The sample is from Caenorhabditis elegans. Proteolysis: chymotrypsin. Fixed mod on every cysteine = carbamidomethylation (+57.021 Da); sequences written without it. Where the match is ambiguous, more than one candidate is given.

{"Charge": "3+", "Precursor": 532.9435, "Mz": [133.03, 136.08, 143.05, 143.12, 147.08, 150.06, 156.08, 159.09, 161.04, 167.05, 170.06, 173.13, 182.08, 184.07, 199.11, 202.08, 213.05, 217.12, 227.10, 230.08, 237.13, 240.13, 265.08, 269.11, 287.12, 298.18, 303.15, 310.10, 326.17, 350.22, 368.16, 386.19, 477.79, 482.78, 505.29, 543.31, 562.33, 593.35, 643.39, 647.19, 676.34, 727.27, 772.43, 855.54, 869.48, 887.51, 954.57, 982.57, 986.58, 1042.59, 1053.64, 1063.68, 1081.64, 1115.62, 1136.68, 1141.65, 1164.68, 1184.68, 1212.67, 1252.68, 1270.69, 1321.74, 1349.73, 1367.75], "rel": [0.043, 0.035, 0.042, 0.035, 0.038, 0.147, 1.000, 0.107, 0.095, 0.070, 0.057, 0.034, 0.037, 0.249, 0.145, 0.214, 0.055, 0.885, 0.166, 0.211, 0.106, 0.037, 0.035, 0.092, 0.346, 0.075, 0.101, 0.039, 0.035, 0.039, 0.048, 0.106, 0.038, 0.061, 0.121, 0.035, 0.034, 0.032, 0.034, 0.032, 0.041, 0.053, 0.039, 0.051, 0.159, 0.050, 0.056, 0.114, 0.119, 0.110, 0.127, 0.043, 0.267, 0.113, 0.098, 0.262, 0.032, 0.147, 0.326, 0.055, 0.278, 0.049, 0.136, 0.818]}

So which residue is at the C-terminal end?
Histidine (H)

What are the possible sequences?
NDPEVTRGTKIVMH
How sure: 99%

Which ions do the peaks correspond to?
156.08 = y1; 1367.75 = y12; 287.12 = y2; 1270.69 = y11; 1141.65 = y10; 202.08 = a2; 230.08 = b2; 227.10 = internal PE; 199.11 = internal PE-CO; 1349.73 = y12-H2O; 1042.59 = y9; 386.19 = y3; 269.11 = y2-H2O; 213.05 = b2-NH3; 1252.68 = y11-H2O; 310.10 = b3-NH3; 326.17 = internal PEV; 562.33 = y10-H2O++

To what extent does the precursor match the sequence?
Taking 532.9436 as the calculated m/z, the error equals -0.2 ppm.